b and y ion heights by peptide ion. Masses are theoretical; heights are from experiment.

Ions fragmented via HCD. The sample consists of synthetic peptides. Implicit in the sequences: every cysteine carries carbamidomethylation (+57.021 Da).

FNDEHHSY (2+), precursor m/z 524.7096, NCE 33
1. 901.344, 1000 "y7"
2. 406.172, 960 "y3"
3. 787.301, 920 "y6"
4. 182.081, 600 "y1"
5. 451.175, 590 "y7(2+)"
6. 262.119, 520 "b2"
7. 269.113, 520 "y2"
8. 543.231, 500 "y4"
9. 672.274, 340 "y5"
10. 434.173, 250 "b7(2+)"
11. 643.247, 240 "b5"
12. 377.146, 220 "b3"
13. 394.154, 170 "y6(2+)"
14. 780.306, 170 "b6"
15. 390.657, 80 "b6(2+)"

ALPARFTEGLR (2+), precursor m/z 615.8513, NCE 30
1. 345.224, 1000 "y3"
2. 523.791, 886 "y9(2+)"
3. 175.119, 857 "y1"
4. 886.478, 800 "b8"
5. 1056.584, 543 "b10"
6. 722.383, 343 "y6"
7. 185.128, 257 "b2"
8. 575.315, 143 "y5"
9. 509.319, 114 "b5"
10. 943.500, 114 "b9"
11. 288.203, 86 "y2"
12. 580.333, 86 "y10(2+)"
13. 1046.574, 86 "y9"
14. 282.181, 29 "b3"
15. 757.436, 29 "b7"

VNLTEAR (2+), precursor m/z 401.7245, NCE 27
1. 589.330, 1000 "y5"
2. 703.373, 710 "y6"
3. 476.246, 680 "y4"
4. 214.119, 600 "b2"
5. 375.199, 390 "y3"
6. 246.156, 280 "y2"
7. 175.119, 140 "y1"
8. 327.203, 40 "b3"
9. 295.169, 10 "y5(2+)"
10. 352.190, 10 "y6(2+)"

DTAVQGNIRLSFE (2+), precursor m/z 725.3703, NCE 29
1. 1063.553, 1000 "y9"
2. 935.495, 973 "y8"
3. 288.119, 703 "b3"
4. 387.187, 378 "b4"
5. 295.129, 311 "y2"
6. 651.346, 297 "y5"
7. 148.060, 230 "y1"
8. 217.082, 203 "b2"
9. 1162.621, 203 "y10"
10. 764.430, 135 "y6"
11. 1155.612, 122 "b11"
12. 532.280, 108 "y9(2+)"
13. 878.473, 108 "y7"
14. 581.814, 81 "y10(2+)"
15. 955.496, 81 "b9"
16. 515.246, 68 "b5"
17. 1068.580, 68 "b10"
18. 1233.659, 54 "y11"
19. 495.245, 41 "y4"
20. 799.394, 41 "b8"
21. 382.161, 27 "y3"
22. 478.251, 27 "b9(2+)"
23. 572.267, 27 "b6"
24. 578.309, 27 "b11(2+)"
25. 617.333, 27 "y11(2+)"
26. 667.857, 27 "y12(2+)"
27. 534.793, 14 "b10(2+)"

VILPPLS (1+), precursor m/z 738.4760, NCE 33
1. 413.239, 1000 "y4"
2. 316.187, 120 "y3"
3. 213.160, 70 "b2"
4. 526.324, 40 "y5"
5. 423.297, 20 "b4"

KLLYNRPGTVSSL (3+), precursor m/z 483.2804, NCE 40
1. 132.102, 1000 "y1"
2. 219.134, 523 "y2"
3. 522.303, 209 "b9(2+)"
4. 242.186, 149 "b2"
5. 355.270, 105 "b3"
6. 571.838, 60 "b10(2+)"
7. 471.780, 45 "b8(2+)"
8. 615.354, 45 "b11(2+)"
9. 1043.600, 45 "b9"
10. 394.742, 30 "b6(2+)"
11. 518.334, 30 "b4"
12. 942.552, 30 "b8"
13. 306.166, 15 "y3"

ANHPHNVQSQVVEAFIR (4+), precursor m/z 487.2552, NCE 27
1. 635.351, 1000 "y5"
2. 557.258, 790 "b5"
3. 606.797, 560 "b11(2+)"
4. 506.309, 390 "y4"
5. 449.718, 270 "b8(2+)"
6. 734.420, 250 "y6"
7. 493.234, 180 "b9(2+)"
8. 435.271, 160 "y3"
9. 175.119, 100 "y1"
10. 288.203, 80 "y2"
11. 656.331, 70 "b12(2+)"
12. 323.146, 60 "b3"
13. 770.369, 50 "b7"
14. 898.428, 50 "b8"
15. 833.488, 40 "y7"
16. 385.688, 30 "b7(2+)"
17. 720.853, 30 "b13(2+)"
18. 1113.518, 30 "b10"
19. 300.147, 20 "b8(3+)"
20. 367.713, 20 "y6(2+)"
21. 404.867, 20 "b11(3+)"
22. 985.460, 20 "b9"
23. 218.139, 10 "y3(2+)"
24. 253.658, 10 "y4(2+)"
25. 336.154, 10 "b6(2+)"
26. 671.301, 10 "b6"

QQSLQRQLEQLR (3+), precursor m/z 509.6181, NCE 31
1. 635.865, 1000 "y10(2+)"
2. 535.807, 510 "y8(2+)"
3. 471.778, 240 "y7(2+)"
4. 592.349, 230 "y9(2+)"
5. 545.304, 200 "y4"
6. 416.262, 120 "y3"
7. 699.894, 110 "y11(2+)"
8. 175.119, 90 "y1"
9. 658.388, 80 "y5"
10. 786.447, 40 "y6"
11. 257.124, 30 "b2"
12. 288.203, 30 "y2"
13. 371.204, 10 "b6(2+)"

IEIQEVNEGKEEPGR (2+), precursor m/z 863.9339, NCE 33
1. 243.134, 1000 "b2"
2. 1015.480, 880 "y9"
3. 329.193, 840 "y3"
4. 1243.591, 560 "y11"
5. 1114.549, 550 "y10"
6. 772.395, 510 "y7"
7. 742.871, 490 "y13(2+)"
8. 1371.650, 290 "y12"
9. 458.236, 260 "y4"
10. 901.437, 240 "y8"
11. 587.278, 220 "y5"
12. 686.329, 210 "y12(2+)"
13. 807.392, 170 "y14(2+)"
14. 356.218, 160 "b3"
15. 613.319, 160 "b5"
16. 175.119, 100 "y1"
17. 622.299, 100 "y11(2+)"
18. 484.277, 90 "b4"
19. 715.373, 90 "y6"
20. 1484.734, 90 "y13"
21. 557.778, 80 "y10(2+)"
22. 508.244, 50 "y9(2+)"
23. 712.388, 50 "b6"
24. 1398.675, 50 "b12"
25. 232.140, 30 "y2"
26. 826.430, 30 "b7"
27. 955.473, 30 "b8"
28. 1269.632, 10 "b11"

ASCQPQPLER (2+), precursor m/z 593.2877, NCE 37
1. 739.410, 1000 "y6"
2. 514.298, 350 "y4"
3. 175.119, 150 "y1"
4. 159.076, 80 "b2"
5. 867.468, 50 "y7"
6. 642.357, 40 "y5"
7. 304.162, 30 "y2"
8. 319.107, 30 "b3"
9. 1027.499, 30 "y8"
10. 370.208, 20 "y6(2+)"
11. 417.246, 10 "y3"
12. 447.166, 10 "b4"

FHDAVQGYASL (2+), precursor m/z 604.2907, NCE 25
1. 219.134, 1000 "y2"
2. 989.448, 490 "b9"
3. 918.410, 380 "b8"
4. 459.709, 310 "b8(2+)"
5. 495.227, 260 "b9(2+)"
6. 755.347, 250 "b7"
7. 132.102, 230 "y1"
8. 698.326, 230 "b6"
9. 570.267, 220 "b5"
10. 538.743, 200 "b10(2+)"
11. 290.171, 180 "y3"
12. 285.135, 90 "b2"
13. 471.199, 90 "b4"
14. 1076.480, 90 "b10"
15. 378.177, 80 "b7(2+)"
16. 638.314, 60 "y6"
17. 510.256, 50 "y5"
18. 400.162, 40 "b3"
19. 453.234, 20 "y4"
20. 349.666, 10 "b6(2+)"

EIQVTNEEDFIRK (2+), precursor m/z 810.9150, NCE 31
1. 1151.569, 1000 "y9"
2. 371.193, 460 "b3"
3. 1250.638, 460 "y10"
4. 1050.521, 370 "y8"
5. 689.852, 240 "y11(2+)"
6. 563.366, 170 "y4"
7. 807.436, 160 "y6"
8. 936.479, 150 "y7"
9. 678.393, 120 "y5"
10. 303.214, 110 "y2"
11. 576.288, 100 "y9(2+)"
12. 625.822, 100 "y10(2+)"
13. 1378.696, 100 "y11"
14. 243.134, 90 "b2"
15. 470.261, 80 "b4"
16. 147.113, 40 "y1"
17. 746.394, 40 "y12(2+)"
18. 416.298, 30 "y3"
19. 571.309, 30 "b5"
20. 525.764, 20 "y8(2+)"
21. 814.394, 20 "b7"

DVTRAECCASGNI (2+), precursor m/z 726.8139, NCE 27
1. 1063.430, 1000 "b9"
2. 672.331, 550 "b6"
3. 1150.462, 550 "b10"
4. 832.362, 450 "b7"
5. 575.734, 410 "b10(2+)"
6. 992.392, 390 "b8"
7. 1207.483, 390 "b11"
8. 246.145, 330 "y2"
9. 532.218, 320 "b9(2+)"
10. 661.267, 200 "b12(2+)"
11. 496.700, 180 "b8(2+)"
12. 303.166, 160 "y3"
13. 390.198, 150 "y4"
14. 543.289, 150 "b5"
15. 215.103, 140 "b2"
16. 604.245, 140 "b11(2+)"
17. 472.251, 130 "b4"
18. 1321.526, 100 "b12"
19. 132.102, 70 "y1"
20. 461.235, 70 "y5"
21. 781.297, 70 "y7"